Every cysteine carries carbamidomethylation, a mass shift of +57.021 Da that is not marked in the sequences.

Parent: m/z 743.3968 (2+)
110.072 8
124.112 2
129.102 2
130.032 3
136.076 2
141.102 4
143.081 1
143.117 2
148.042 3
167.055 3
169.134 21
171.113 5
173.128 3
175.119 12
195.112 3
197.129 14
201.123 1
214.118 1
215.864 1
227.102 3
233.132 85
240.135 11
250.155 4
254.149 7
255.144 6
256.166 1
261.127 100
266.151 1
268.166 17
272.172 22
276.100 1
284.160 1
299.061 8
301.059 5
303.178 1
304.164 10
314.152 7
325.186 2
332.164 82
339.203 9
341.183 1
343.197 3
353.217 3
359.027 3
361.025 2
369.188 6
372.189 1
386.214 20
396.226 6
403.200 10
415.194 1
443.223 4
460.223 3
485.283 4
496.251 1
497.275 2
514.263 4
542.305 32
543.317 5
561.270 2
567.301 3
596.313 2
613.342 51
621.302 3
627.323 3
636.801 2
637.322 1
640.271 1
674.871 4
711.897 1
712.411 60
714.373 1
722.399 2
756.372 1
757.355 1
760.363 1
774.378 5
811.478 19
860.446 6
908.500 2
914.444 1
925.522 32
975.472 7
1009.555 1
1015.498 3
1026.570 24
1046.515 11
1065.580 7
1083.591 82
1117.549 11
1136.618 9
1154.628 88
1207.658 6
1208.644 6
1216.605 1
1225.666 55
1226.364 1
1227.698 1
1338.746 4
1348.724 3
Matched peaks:
AA internal 143.081
y1 175.119
b2-CH4SO 197.129
NV internal 214.118
a2 233.132
y2-NH3 255.144
LAA internal 256.166
b2 261.127
b3-CH4SO 268.166
y2 272.172
b3-H2O 314.152
b3 332.164
b4-CH4SO 339.203
y3-NH3 369.188
GTNV internal 372.189
y3 386.214
b5-CH4SO 396.226
b4 403.200
b5 460.223
y4 485.283
b6-CH4SO 497.275
y5 542.305
b6 561.270
y6-NH3 596.313
y6 613.342
y7 712.411
b8-H2O 756.372
b8-NH3 757.355
b8 774.378
y8 811.478
y9-NH3 908.500
y9 925.522
y10 1026.570
y11-H2O 1065.580
y11 1083.591
y12-H2O 1136.618
y12 1154.628
y13-H2O 1207.658
y13-NH3 1208.644
y13 1225.666
y14 1338.746
Putative IDs: {"M[+15.9949]LAAGTNVVAGVNPR": "99%"}
PTMs: oxidation on M1 | Calculated mass: 1484.7769 Da | Precursor mass error: +1.4 ppm | Cleavages seen: 14 of 14 | Protein: Succinate--CoA ligase [ADP-forming] subunit alpha (sucD, Q0RRJ9) | Residues: 28-42
Looks chimeric with: VATVAADGSVVVDER, charge 2, m/z 744.39; its peaks: b2 171.113, y2 304.164, y8 860.446, y9 975.472, y10 1046.515, y11 1117.549

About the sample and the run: Sample origin: Frankia alni ACN14a. Conditions of this sample: strain: ACN14a. Proteins were digested with trypsin. Instrument for these spectra: Q Exactive.